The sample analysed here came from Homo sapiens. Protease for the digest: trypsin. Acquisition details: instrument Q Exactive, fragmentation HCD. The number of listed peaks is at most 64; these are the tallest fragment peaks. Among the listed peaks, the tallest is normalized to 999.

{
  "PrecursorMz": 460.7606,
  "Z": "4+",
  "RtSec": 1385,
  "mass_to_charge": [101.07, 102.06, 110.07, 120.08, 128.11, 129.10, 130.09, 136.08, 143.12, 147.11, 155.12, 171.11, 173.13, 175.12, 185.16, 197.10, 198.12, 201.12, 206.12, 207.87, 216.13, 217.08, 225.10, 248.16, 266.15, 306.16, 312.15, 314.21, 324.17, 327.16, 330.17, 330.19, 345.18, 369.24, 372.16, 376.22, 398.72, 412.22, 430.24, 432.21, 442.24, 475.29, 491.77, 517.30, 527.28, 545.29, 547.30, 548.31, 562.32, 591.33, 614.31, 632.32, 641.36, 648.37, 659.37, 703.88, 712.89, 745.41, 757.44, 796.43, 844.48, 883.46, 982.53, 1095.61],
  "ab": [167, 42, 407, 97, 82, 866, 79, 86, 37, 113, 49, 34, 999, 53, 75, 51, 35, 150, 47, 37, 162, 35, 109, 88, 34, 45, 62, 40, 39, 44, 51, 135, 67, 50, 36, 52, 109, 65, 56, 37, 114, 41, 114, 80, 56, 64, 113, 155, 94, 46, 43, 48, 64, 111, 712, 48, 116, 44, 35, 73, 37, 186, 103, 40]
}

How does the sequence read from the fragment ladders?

Neutral precursor mass: 1839.013 Da, from m/z 460.7606 at charge 4+.

y series, C-terminal residue first, counted from water plus a proton (19.018):
y1 147.11: +128.09 = K
y2 248.16: +101.05 = T
y3 376.22: +128.06 = Q
y4 475.29: +99.07 = V
y5 562.32: +87.03 = S
y6 659.37: +97.05 = P
y7 796.43: +137.06 = H
y8 883.46: +87.03 = S
y9 982.53: +99.07 = V
y10 1095.61: +113.08 = L/I
Remainder from the last y ion to MH+: 744.41 = an unresolved gap

b series (read from the N-terminus; start 1.007, a proton):
b2 201.12: +200.11 = perhaps L/I + S, or T + V (order unknown)
b ion 545.29: +344.17 = an unresolved gap
b ion 632.32: +87.03 = S
b ion 745.41: +113.09 = L/I

The steps fix <gap 200.11><gap 344.17>SLLVSHPSVQTK, where a mass stands for residues that they leave open. Each L may be isoleucine.

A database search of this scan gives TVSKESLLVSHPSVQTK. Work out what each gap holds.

TV accounts for the 200.11 gap (calc. 200.116).
SKE accounts for the 344.17 gap (calc. 344.170).
Its calculated mass is 1839.010 Da, and the precursor gives 1839.013.

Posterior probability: 99%
Assignments: y1 = 147.11, y2 = 248.16, y3 = 376.22, y4 = 475.29, y5 = 562.32, y6 = 659.37, y6^2 = 330.19, y7 = 796.43, y7^2 = 398.72, y7^3 = 266.15, y8 = 883.46, y8^2 = 442.24, y9 = 982.53, y9^2 = 491.77, y10 = 1095.61, y10^2 = 548.31, y12^2 = 648.37, y13^2 = 712.89, y15^3 = 547.30, b2 = 201.12, b5 = 545.29, b6 = 632.32, b7 = 745.41, b11^2 = 591.33, y1-H2O = 129.10, y1-NH3 = 130.09, y6-H2O = 641.36, y13-H2O^2 = 703.88, b5-H2O = 527.28, b6-H2O = 614.31, a2 = 173.13, a5 = 517.30, int SH-CO = 197.10, int SK-H2O = 198.12, int SK = 216.13, int ES = 217.08, int SH = 225.10, int VSH-H2O = 306.16, int ESL-H2O = 312.15, int SLL = 314.21, int VSH = 324.17, int SKE-H2O = 327.16, int ESL = 330.17, int SKE = 345.18, int PSVQ = 412.22, int SKES = 432.21, imm(Q) = 101.07, imm(E) = 102.06, imm(H) = 110.07